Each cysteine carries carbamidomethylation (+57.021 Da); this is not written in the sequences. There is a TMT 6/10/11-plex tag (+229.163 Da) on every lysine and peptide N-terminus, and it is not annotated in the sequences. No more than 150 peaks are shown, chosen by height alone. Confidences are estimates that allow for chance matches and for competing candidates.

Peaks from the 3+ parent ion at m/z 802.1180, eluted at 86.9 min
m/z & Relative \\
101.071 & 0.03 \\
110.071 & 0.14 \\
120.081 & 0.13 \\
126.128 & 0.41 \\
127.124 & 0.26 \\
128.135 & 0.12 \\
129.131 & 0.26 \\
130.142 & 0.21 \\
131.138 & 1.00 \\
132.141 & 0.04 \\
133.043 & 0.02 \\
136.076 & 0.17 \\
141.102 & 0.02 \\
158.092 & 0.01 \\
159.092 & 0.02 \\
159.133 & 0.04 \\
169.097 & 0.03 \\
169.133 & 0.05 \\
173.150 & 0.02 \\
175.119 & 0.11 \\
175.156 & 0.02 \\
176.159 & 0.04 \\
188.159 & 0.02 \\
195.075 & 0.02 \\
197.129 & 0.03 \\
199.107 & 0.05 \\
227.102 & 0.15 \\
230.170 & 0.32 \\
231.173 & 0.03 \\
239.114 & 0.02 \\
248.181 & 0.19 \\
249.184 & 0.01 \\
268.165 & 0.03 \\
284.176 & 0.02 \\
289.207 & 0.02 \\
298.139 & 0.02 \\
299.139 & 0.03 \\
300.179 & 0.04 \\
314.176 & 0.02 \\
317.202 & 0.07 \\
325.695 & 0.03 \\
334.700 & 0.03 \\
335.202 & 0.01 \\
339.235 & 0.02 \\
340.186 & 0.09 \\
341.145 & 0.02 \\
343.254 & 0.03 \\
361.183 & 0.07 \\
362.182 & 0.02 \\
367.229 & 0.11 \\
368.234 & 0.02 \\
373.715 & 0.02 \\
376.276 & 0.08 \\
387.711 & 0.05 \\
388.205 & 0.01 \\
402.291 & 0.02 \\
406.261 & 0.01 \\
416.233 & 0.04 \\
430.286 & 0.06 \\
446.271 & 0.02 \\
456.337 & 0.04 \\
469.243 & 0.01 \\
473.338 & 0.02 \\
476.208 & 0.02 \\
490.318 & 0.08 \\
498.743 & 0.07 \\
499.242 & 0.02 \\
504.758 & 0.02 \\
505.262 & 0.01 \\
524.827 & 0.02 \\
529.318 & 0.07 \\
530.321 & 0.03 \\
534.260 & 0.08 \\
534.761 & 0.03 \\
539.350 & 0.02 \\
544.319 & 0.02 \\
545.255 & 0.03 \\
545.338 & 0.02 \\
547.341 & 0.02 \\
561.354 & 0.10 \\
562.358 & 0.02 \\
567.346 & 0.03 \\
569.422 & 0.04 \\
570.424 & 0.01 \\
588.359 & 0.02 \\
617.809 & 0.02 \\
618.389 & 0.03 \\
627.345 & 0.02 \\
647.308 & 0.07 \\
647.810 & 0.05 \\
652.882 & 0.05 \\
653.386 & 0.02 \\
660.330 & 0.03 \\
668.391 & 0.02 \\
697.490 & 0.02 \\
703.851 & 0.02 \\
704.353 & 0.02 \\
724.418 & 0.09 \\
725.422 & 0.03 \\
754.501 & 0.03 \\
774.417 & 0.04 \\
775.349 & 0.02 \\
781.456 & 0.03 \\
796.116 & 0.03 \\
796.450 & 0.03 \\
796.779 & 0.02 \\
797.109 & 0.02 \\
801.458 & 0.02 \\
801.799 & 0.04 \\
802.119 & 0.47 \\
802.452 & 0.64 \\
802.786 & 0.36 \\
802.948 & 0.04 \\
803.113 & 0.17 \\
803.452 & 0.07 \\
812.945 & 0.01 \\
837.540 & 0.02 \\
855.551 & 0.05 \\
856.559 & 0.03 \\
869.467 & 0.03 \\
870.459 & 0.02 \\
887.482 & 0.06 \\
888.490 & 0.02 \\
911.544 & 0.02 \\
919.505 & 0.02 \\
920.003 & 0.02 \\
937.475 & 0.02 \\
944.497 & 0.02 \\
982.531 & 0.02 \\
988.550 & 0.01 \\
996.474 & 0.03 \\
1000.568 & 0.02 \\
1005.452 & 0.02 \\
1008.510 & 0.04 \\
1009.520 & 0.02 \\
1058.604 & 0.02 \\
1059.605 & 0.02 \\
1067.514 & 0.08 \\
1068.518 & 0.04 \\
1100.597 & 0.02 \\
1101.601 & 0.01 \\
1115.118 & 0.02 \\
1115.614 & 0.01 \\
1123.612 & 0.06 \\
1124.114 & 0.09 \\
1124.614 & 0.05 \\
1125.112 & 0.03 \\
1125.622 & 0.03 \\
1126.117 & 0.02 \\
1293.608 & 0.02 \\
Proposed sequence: SLHTLFGDELCKVASLR (firm, 99%)
Mods: only the fixed ones
Chemical formula: C101[13C]8H180N26[15N]2O30S
Precursor error: -1.2 ppm
Intensity explained: 55%
Bond coverage: 9 of 16
Taxon: Bos taurus
Observed mass: 2403.332 Da
Peak assignments:
175.119 → y1
446.271 → y4
545.338 → y5
588.359 → y8^2
652.882 → y9^2
919.505 → y14^2
317.202 → b1
430.286 → b2
567.346 → b3
284.176 → b3^2
668.391 → b4
334.700 → b4^2
1100.597 → b8
158.092 → y1-NH3
325.695 → b4-H2O^2
289.207 → a1
402.291 → a2
539.350 → a3
796.116 → parent-H2O^3
802.119 → parent^3
110.071 → imm(H)
120.081 → imm(F)
133.043 → imm(C(cam))
230.170 → cleaved tag
126.128 → reporter
127.124 → reporter
128.135 → reporter
129.131 → reporter
130.142 → reporter
131.138 → reporter
132.141 → reporter isotope
231.173 → cleaved tag isotope
335.202 → b4^2 isotope
653.386 → y9^2 isotope
796.450 → parent-H2O^3 isotope
796.779 → parent-H2O^3 2nd isotope
797.109 → parent-H2O^3 3rd isotope
802.452 → parent^3 isotope
802.786 → parent^3 2nd isotope
920.003 → y14^2 isotope
1101.601 → b8 isotope

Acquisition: Sample species: Bos taurus. Sample conditions: material: serum; time: 12-24 h after calving; mixed groups: retained placenta and physiologic puerperium samples plus pooled internal standard. Digestion of the proteins employed trypsin. Acquisition instrument: Q Exactive.